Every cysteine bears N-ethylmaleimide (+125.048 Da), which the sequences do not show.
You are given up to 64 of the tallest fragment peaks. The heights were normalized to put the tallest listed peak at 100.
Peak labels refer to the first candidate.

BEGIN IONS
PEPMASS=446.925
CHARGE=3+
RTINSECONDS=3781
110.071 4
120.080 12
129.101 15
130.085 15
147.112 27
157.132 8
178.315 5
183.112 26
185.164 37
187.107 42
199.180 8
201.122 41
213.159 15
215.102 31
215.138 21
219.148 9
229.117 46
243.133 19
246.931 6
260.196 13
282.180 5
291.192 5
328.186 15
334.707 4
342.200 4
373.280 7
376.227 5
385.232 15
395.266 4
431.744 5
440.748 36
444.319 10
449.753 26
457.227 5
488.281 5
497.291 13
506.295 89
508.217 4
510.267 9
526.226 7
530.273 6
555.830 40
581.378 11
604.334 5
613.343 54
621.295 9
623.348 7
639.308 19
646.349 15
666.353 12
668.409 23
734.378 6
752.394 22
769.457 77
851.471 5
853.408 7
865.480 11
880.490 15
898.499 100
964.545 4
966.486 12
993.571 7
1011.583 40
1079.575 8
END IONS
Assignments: y1 +K 147.112; y2 +L 260.196; y3 +L 373.280; y4 +A 444.319; y5 +H 581.378; y5²⁺ 291.192; y6 +S 668.409; y6²⁺ 334.707; y7 +T 769.457; y7²⁺ 385.232; y8 +E 898.499; y8²⁺ 449.753; y9 +L 1011.583; y9²⁺ 506.295; y10²⁺ +V 555.830; y11²⁺ +D 613.343; b2 +LD 229.117; b3 +V 328.186; b9 966.486; b10 +L 1079.575; y1-H2O 129.101; y1-NH3 130.085; y7-H2O²⁺ 376.227; y8-H2O 880.490; y8-H2O²⁺ 440.748; y9-H2O 993.571; y9-H2O²⁺ 497.291; y11-H2O²⁺ 604.334; a2 201.122; internal VL-CO 185.164; internal DV-CO 187.107; internal VL 213.159; internal DV 215.102; internal LE-CO 215.138; internal LE 243.133; internal VLE 342.200; internal DVLE 457.227; Imm-H 110.071
Suggested sequence: LDVLETSHALLK, 99%
Theoretical neutral mass: 1337.7555 Da
Bond coverage: 11 of 11
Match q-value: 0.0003
Measured neutral mass: 1337.753 Da

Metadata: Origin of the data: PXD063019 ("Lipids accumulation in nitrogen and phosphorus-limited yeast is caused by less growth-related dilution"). Species listed for the study: Yarrowia lipolytica and Rhodotorula toruloides. Conditions of this sample: strain: IFO0880; material: cells; method: label-free data-dependent acquisition, Orbitrap Fusion Lumos. Digestion of the proteins employed trypsin. Ion dissociation was performed by HCD.